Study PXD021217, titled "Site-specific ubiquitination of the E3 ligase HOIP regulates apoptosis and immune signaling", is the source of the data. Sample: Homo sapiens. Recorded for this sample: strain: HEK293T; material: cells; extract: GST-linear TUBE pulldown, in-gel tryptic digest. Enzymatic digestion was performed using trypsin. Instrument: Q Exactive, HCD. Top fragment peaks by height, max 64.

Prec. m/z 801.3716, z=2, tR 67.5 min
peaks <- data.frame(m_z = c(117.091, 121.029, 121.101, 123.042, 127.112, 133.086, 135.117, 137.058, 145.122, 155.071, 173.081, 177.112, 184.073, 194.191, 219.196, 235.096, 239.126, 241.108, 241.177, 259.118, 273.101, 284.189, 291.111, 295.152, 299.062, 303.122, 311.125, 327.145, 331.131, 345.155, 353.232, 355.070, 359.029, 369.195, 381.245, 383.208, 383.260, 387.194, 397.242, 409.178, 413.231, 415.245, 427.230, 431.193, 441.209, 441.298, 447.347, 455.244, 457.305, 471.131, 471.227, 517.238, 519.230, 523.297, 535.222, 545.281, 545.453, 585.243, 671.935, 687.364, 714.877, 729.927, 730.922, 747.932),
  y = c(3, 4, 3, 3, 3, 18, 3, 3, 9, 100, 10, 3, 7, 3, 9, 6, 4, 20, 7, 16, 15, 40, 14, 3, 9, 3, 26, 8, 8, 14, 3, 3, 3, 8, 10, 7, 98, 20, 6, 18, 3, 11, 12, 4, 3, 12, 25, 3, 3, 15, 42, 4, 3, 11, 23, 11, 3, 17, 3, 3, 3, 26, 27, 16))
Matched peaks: none made
Top candidate: unidentified
Observed mass: 1600.729 Da